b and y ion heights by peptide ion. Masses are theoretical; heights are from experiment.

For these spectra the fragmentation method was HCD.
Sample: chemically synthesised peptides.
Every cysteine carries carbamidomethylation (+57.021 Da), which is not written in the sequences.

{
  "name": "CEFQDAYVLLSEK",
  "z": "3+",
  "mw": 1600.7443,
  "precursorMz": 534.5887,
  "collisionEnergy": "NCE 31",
  "productMz": [147.113, 238.639, 276.155, 290.081, 295.181, 363.187, 426.247, 437.149, 476.271, 565.208, 583.309, 589.356, 680.234, 688.424, 721.364, 751.272, 851.487, 914.335, 922.524, 1013.403],
  "intensity": [637, 23, 335, 325, 52, 627, 38, 270, 679, 123, 9, 999, 390, 716, 3, 264, 319, 158, 31, 21],
  "label": ["y1", "y4²⁺", "y2", "b2", "y5²⁺", "y3", "y7²⁺", "b3", "y4", "b4", "y10²⁺", "y5", "b5", "y6", "y12²⁺", "b6", "y7", "b7", "y8", "b8"]
}

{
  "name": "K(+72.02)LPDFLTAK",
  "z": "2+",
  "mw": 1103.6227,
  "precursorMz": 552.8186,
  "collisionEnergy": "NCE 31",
  "productMz": [147.113, 218.150, 290.179, 314.207, 319.198, 396.219, 411.260, 432.282, 452.761, 526.287, 579.350, 673.356, 694.377, 791.430, 887.487, 904.514, 958.524],
  "intensity": [85, 40, 5, 159, 119, 169, 5, 41, 8, 10, 140, 12, 50, 999, 4, 35, 1],
  "label": ["y1", "y2", "y5²⁺", "b2", "y3", "y7²⁺", "b3", "y4", "y8²⁺", "b4", "y5", "b5", "y6", "y7", "b7", "y8", "b8"]
}

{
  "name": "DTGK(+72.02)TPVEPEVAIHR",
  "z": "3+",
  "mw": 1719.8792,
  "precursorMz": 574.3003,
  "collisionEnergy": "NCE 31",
  "productMz": [175.119, 217.082, 274.103, 288.137, 312.178, 386.198, 411.235, 425.262, 474.219, 475.756, 496.299, 525.291, 573.817, 595.367, 613.301, 624.341, 672.320, 724.399, 724.410, 752.910, 821.463, 950.505, 997.484, 1049.574, 1126.526, 1146.627],
  "intensity": [257, 281, 7, 185, 99, 53, 310, 108, 50, 11, 243, 127, 999, 101, 15, 131, 109, 129, 129, 11, 508, 93, 8, 39, 4, 100],
  "label": ["y1", "b2", "b3", "b5²⁺", "y2", "b7²⁺", "y7²⁺", "y3", "b4", "y8²⁺", "y4", "y9²⁺", "y10²⁺", "y5", "b11²⁺", "y11²⁺", "b6", "y12²⁺", "y6", "y13²⁺", "y7", "y8", "b9", "y9", "b10", "y10"]
}

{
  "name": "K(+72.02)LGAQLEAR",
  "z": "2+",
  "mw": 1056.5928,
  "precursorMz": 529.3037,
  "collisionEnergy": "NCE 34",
  "productMz": [175.119, 246.156, 314.207, 371.229, 375.199, 429.246, 442.266, 488.283, 616.341, 687.378, 744.400, 857.484],
  "intensity": [40, 88, 56, 71, 29, 5, 7, 55, 75, 70, 999, 247],
  "label": ["y1", "y2", "b2", "b3", "y3", "y8²⁺", "b4", "y4", "y5", "y6", "y7", "y8"]
}

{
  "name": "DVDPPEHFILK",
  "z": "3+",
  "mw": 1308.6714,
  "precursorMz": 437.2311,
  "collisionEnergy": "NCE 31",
  "productMz": [147.113, 187.144, 215.103, 260.197, 329.208, 330.130, 373.281, 393.729, 442.255, 490.782, 520.349, 548.295, 657.408, 786.451, 883.504, 980.556],
  "intensity": [450, 141, 371, 194, 10, 77, 117, 14, 334, 999, 91, 172, 82, 44, 436, 8],
  "label": ["y1", "y3²⁺", "b2", "y2", "y5²⁺", "b3", "y3", "y6²⁺", "y7²⁺", "y8²⁺", "y4", "y9²⁺", "y5", "y6", "y7", "y8"]
}

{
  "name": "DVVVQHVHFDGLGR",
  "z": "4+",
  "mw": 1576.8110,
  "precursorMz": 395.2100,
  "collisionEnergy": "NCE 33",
  "productMz": [175.119, 215.103, 232.140, 345.224, 401.204, 402.246, 450.738, 517.273, 519.267, 632.831, 664.341, 801.400, 900.469, 1037.528],
  "intensity": [271, 164, 234, 69, 171, 866, 65, 303, 290, 85, 596, 999, 396, 63],
  "label": ["y1", "b2", "y2", "y3", "y7²⁺", "y4", "y8²⁺", "y5", "y9²⁺", "y11²⁺", "y6", "y7", "y8", "y9"]
}

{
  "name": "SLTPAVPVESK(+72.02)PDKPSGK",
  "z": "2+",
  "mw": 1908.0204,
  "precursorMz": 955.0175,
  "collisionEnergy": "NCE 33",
  "productMz": [147.113, 201.123, 291.166, 302.171, 388.219, 470.261, 516.314, 569.329, 670.856, 720.391, 728.394, 761.412, 804.436, 928.510, 1015.542, 1144.584, 1243.653, 1340.706, 1439.774, 1510.811, 1607.864],
  "intensity": [39, 194, 25, 150, 192, 128, 155, 83, 219, 44, 380, 31, 76, 45, 142, 87, 44, 999, 42, 36, 91],
  "label": ["y1", "b2", "y3", "b3", "y4", "b5", "y5", "b6", "y12²⁺", "y13²⁺", "y7", "b14²⁺", "y15²⁺", "y8", "y9", "y10", "y11", "y12", "y13", "y14", "y15"]
}

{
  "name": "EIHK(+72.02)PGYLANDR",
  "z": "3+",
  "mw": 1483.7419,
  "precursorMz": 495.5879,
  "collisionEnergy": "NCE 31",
  "productMz": [175.119, 238.117, 243.134, 290.146, 294.659, 339.184, 367.695, 380.193, 404.189, 475.226, 505.769, 541.287, 553.285, 580.309, 588.310, 598.309, 621.815, 677.362, 734.383, 751.373, 808.395, 897.446, 1010.531],
  "intensity": [681, 73, 48, 109, 26, 10, 36, 97, 212, 999, 15, 20, 20, 141, 329, 35, 28, 10, 103, 47, 40, 110, 6],
  "label": ["y1", "y4²⁺", "b2", "y2", "y5²⁺", "b5²⁺", "b6²⁺", "b3", "y3", "y4", "b8²⁺", "b9²⁺", "y9²⁺", "b4", "y5", "b10²⁺", "y10²⁺", "b5", "b6", "y6", "y7", "b7", "b8"]
}

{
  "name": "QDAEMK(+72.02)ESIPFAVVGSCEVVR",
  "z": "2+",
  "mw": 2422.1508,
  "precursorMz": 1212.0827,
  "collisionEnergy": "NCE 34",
  "productMz": [175.119, 244.093, 315.130, 444.173, 775.329],
  "intensity": [999, 364, 181, 430, 231],
  "label": ["y1", "b2", "b3", "b4", "b6"]
}

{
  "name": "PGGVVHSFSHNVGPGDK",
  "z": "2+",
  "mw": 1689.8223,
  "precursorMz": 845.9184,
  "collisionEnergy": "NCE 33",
  "productMz": [155.081, 212.103, 262.140, 311.171, 410.240, 416.214, 473.235, 547.299, 560.270, 572.304, 638.315, 641.302, 686.347, 690.836, 823.406, 910.438, 1119.533, 1144.538, 1218.601, 1275.623, 1281.597, 1380.666],
  "intensity": [89, 451, 138, 885, 244, 559, 999, 383, 349, 240, 159, 187, 281, 219, 212, 223, 593, 793, 305, 244, 691, 280],
  "label": ["b2", "b3", "y2", "b4", "b5", "y4", "y5", "b6", "b11²⁺", "y6", "b13²⁺", "y12²⁺", "y7", "y13²⁺", "y8", "y9", "b11", "y11", "b12", "b13", "y12", "y13"]
}

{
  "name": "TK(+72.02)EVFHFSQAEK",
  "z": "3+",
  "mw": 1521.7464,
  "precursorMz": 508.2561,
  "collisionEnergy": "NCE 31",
  "productMz": [147.113, 238.129, 276.155, 302.171, 339.179, 347.193, 355.179, 407.708, 423.709, 431.214, 497.243, 530.282, 546.777, 562.283, 611.299, 677.350, 709.352, 711.357, 961.478, 993.479, 1247.605],
  "intensity": [999, 7, 82, 67, 7, 16, 31, 40, 170, 34, 110, 38, 24, 21, 79, 26, 96, 134, 14, 19, 13],
  "label": ["y1", "y4²⁺", "y2", "b2", "b5²⁺", "y3", "y6²⁺", "b6²⁺", "y7²⁺", "b3", "y8²⁺", "b4", "y9²⁺", "y5", "y10²⁺", "b5", "y6", "y11²⁺", "b7", "y8", "b10"]
}

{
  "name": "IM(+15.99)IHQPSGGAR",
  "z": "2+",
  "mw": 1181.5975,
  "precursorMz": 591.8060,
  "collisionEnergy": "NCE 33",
  "productMz": [175.119, 246.156, 261.127, 303.178, 360.199, 374.211, 405.204, 447.231, 461.746, 511.270, 535.264, 544.284, 639.328, 672.342, 809.401, 922.485, 937.456, 1008.493, 1069.521],
  "intensity": [61, 4, 245, 6, 20, 57, 251, 36, 111, 95, 136, 999, 104, 425, 425, 253, 6, 7, 6],
  "label": ["y1", "y2", "b2", "y3", "y4", "b3", "y8²⁺", "y5", "y9²⁺", "b4", "y10²⁺", "y6", "b5", "y7", "y8", "y9", "b9", "b10", "y10"]
}